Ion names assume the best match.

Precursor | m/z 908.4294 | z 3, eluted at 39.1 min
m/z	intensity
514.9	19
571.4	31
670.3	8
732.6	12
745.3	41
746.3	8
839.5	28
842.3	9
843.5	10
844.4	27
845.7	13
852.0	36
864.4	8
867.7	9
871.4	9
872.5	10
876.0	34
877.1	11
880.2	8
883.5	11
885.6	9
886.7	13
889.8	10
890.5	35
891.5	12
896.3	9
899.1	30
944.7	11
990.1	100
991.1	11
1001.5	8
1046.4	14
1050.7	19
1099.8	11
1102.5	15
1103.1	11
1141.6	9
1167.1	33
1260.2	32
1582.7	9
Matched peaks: {"y8": 745.3, "y11": 1046.4, "y16": 1582.7, "b7": 872.5, "b8++": 514.9, "b9": 1141.6, "b9++": 571.4, "b12++": 732.6, "b14++": 839.5, "b17++": 990.1, "b20++": 1102.5, "b21++": 1167.1, "b23++": 1260.2, "b24+++": 883.5, "y9-H2O": 842.3, "a7": 844.4, "y8 M+1": 746.3}
Top candidate: HYLSEELRLPPQTLEGDPGAEGEEG - high, 90%
Modifications: none
Elemental formula: C117H179N31O44
Calculated mass: 2722.2722 Da
Precursor error: -2.1 ppm
Backbone bonds with an ion: 10 of 24
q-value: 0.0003
Measured neutral mass: 2722.266 Da
Termini: one end was not made by the enzyme
Residues the ladder does not order: H1-L7, P10-Q12, T13-L14, E15-D17, P18-A20, G22-E23

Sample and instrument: Synthetic tryptic peptide pools, 1 h LC gradient, Orbitrap Fusion Lumos, DDA with HCD, ion trap CID, ETD fragmentation methods. Experimental condition: run type: standard; material: synthetic tryptic peptide pool. These are CID spectra. Low-resolution MS/MS; allow 0.5 m/z on fragment masses. Sample: chemically synthesised peptides.